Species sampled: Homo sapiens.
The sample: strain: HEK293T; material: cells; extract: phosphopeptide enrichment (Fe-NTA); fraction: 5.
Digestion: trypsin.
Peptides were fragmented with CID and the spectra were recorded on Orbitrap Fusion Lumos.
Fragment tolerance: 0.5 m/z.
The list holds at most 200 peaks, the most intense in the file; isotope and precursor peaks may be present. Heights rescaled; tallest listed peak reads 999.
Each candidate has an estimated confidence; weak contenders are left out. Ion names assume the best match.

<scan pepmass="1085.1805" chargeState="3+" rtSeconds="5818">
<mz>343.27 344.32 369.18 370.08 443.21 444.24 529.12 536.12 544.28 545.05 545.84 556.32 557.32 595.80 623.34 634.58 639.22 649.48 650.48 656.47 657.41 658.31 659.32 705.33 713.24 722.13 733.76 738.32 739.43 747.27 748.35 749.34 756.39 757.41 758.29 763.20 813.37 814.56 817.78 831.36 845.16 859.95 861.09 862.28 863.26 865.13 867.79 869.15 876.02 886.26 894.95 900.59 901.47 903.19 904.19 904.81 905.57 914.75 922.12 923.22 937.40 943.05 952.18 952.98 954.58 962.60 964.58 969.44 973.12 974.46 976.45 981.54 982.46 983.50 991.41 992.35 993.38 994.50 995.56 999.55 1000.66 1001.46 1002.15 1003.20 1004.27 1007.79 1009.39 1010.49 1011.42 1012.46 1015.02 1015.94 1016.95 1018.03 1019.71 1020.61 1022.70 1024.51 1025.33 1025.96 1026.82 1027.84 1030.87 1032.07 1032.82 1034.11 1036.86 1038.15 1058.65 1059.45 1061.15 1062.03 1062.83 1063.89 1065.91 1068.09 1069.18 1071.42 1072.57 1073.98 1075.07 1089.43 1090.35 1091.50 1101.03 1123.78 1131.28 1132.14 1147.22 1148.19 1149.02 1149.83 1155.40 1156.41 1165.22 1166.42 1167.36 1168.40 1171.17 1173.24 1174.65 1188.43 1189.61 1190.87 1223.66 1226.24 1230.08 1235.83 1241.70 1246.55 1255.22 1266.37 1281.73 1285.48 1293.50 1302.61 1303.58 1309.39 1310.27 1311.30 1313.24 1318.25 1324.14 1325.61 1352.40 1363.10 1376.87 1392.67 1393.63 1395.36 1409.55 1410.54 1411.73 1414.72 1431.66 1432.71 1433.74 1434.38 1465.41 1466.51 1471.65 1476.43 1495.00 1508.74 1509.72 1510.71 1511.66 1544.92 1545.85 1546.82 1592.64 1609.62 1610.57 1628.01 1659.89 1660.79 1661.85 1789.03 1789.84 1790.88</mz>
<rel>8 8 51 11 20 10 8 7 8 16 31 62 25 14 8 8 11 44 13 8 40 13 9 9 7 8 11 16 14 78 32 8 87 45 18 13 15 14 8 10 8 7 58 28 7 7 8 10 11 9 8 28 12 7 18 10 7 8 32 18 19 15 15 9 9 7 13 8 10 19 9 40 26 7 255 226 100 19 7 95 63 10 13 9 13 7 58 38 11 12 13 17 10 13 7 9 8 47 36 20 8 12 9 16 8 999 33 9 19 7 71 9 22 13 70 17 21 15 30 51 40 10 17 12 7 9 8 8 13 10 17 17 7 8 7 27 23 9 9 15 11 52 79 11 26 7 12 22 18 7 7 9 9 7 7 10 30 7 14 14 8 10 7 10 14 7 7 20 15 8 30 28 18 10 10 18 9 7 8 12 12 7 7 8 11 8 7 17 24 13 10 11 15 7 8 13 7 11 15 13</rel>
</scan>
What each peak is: 991.41 = y9-98, 992.35 = y8, 993.38 = y8 M+1, 999.55 = b8, 756.39 = b5, 747.27 = y6, 1000.66 = b8 M+1, 556.32 = b3, 1188.43 = y10, 1073.98 = b18-18^2, 369.18 = y3, 1024.51 = b17-18^2, 757.41 = b5 M+1, 981.54 = b8-18, 657.41 = b4, 748.35 = y6 M+1, 545.84 = y10-98^2, 900.59 = b7, 557.32 = b3 M+1, 658.31 = b4 M+1, 901.47 = b7 M+1, 370.08 = y3 M+1
Ranking:
#1 (+229.16)-NVLTVGSVSSEELDENYVPMNPNS(+79.97)PPR 0.99
Mods: a TMT 6/10/11-plex tag on the N-terminus and phosphorylation on S24 | Calculated monoisotopic mass: 3252.5213 Da | Precursor error: -0.5 ppm | Cleavages seen: 9 of 26 | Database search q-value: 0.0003 | From protein: GRB2-associated-binding protein 1 (GAB1, Q13480) | Protein positions: 431-457 | Species: Homo sapiens | Observed mass: 3252.520 Da | Order taken from the database: N1-L3, G6-S7, S9-Y17, V18-P19, M20-N21, P22-S24, P25-R27